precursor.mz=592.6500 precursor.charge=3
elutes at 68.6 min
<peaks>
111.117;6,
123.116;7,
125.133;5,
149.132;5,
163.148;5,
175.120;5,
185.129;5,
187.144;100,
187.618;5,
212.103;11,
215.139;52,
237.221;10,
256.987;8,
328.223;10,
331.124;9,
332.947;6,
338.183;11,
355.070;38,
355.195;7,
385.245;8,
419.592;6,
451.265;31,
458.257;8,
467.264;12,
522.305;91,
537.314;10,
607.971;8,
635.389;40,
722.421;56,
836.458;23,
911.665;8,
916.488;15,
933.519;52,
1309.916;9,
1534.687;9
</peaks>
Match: TLLATGGDNPNSLAIYR (99%)
PTMs: none
Theoretical neutral mass: 1774.9214 Da
Mass error: +3.8 ppm
Intensity explained: 78%
Backbone bonds with an ion: 10 of 16
From protein: DDB1- and CUL4-associated factor 12 (DCAF12, Q5T6F0)
Location: 153-169
Organism: Homo sapiens
Residues whose order the peaks leave open: T1-L2, A4-N9
Peak identities: 175.120 (y_1); 338.183 (y_2); 451.265 (y_3); 522.305 (y_4); 635.389 (y_5); 722.421 (y_6); 836.458 (y_7); 933.519 (y_8); 467.264 (y_8(2+)); 215.139 (b_2); 328.223 (b_3); 916.488 (y_8-NH3); 458.257 (y_8-H2O(2+)); 187.144 (a_2); 185.129 (int LA); 212.103 (int NP); 331.124 (int TGGD); 385.245 (int SLAI)

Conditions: Sample origin: Homo sapiens. Digest: trypsin. The spectra were recorded with HCD fragmentation.